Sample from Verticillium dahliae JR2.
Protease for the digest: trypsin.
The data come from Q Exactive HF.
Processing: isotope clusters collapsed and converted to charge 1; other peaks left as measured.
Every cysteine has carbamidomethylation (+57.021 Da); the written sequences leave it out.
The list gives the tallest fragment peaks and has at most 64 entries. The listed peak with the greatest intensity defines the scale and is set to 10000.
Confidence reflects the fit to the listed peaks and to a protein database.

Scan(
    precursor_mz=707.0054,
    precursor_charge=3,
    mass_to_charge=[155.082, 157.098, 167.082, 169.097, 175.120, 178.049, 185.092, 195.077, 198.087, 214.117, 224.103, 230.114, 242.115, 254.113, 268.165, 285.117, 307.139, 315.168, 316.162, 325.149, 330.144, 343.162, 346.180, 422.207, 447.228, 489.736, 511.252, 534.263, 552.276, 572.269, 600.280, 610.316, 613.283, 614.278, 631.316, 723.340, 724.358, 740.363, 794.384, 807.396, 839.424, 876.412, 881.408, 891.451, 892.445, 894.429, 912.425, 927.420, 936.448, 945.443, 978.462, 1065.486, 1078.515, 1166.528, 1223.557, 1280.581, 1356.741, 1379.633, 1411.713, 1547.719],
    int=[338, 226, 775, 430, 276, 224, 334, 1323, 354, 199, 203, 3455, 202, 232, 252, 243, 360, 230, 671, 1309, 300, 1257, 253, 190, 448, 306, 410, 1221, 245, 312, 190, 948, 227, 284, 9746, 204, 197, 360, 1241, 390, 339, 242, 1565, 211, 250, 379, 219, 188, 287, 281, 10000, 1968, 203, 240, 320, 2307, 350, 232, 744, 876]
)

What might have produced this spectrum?
1. TQPGSTPAVGGTSPSYPSTGGGR (0.99)

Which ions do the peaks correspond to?
155.082 [int PG]; 157.098 [int VG]; 167.082 [int SP-H2O]; 169.097 [int PA]; 175.120 [y1]; 185.092 [int SP]; 214.117 [int VGG]; 224.103 [int PGS-H2O]; 230.114 [b2]; 242.115 [int PGS]; 268.165 [int PAV]; 315.168 [int VGGT]; 316.162 [y7++]; 343.162 [int PGST]; 346.180 [y4]; 447.228 [y5]; 489.736 [y10++]; 511.252 [int PGSTPA]; 534.263 [y6]; 572.269 [b6]; 614.278 [y7-NH3]; 631.316 [y7]; 723.340 [b8-NH3]; 740.363 [b8]; 794.384 [y8]; 839.424 [b9]; 881.408 [y9]; 936.448 [b11-NH3]; 945.443 [y21++]; 978.462 [y10]; 1065.486 [y11]; 1166.528 [y12]; 1223.557 [y13]; 1280.581 [y14]; 1379.633 [y15]; 1547.719 [y17]

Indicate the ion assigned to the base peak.
m/z 978.462 is due to y10, that is, the last 10 residues (PSYPSTGGGR), charge 1+.

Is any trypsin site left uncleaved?
Missed cleavages: none.